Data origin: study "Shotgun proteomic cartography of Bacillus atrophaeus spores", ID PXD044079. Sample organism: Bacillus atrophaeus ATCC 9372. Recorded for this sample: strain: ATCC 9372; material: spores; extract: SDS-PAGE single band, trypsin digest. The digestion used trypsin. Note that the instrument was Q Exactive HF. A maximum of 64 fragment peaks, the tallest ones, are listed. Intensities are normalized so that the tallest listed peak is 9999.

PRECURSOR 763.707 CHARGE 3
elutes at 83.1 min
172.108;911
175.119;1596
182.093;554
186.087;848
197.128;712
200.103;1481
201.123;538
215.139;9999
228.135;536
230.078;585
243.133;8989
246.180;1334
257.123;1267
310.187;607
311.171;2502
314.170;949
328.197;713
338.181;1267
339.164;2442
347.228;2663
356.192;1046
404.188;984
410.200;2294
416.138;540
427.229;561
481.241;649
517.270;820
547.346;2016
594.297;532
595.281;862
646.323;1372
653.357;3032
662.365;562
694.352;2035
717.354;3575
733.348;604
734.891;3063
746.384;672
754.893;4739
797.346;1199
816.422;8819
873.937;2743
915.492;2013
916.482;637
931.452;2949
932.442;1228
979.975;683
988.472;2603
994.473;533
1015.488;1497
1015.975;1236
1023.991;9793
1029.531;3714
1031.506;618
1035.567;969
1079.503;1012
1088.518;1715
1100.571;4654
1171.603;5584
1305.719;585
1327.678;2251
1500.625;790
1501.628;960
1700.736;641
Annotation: 246.18 y2 +VK; 347.23 y3 +T; 547.35 y5 +TV; 662.37 y6 +D; 1035.57 y9 +PYL; 1305.72 y12 +GGR; 653.36 y12(2+); 734.89 y13(2+) +Y; 816.42 y14(2+) +Y; 873.94 y15(2+) +D; 931.45 y16(2+) +D; 988.47 y17(2+) +N; 1023.99 y18(2+) +A; 1088.52 y19(2+) +E; 243.13 b2 +LE; 314.17 b3 +A; 1079.50 y19-18(2+); 410.20 b4-18; 215.14 a2; 186.09 int. AN; 201.12 int. TV; 230.08 int. ND; 416.14 int. ANDD
Assignment: LEANDDYYGGRPYLDTVTVK
Confidence in the match: high
Modified residues: none | Calculated monoisotopic mass: 2288.0961 Da | Share of listed intensity explained: 53% | Source protein: AppA (BATR1942_03325, A0ABM5LVI0) | Organism: Bacillus atrophaeus
Likely also present: QAGVAANVVAEINDR (2+), giving 175.12 y1; 200.10 b2; 257.12 b3; 356.19 b4; 404.19 y3; 427.23 b5; 517.27 y4; 717.35 y6; 915.49 y8; 1029.53 y9; 1100.57 y10; 1171.60 y11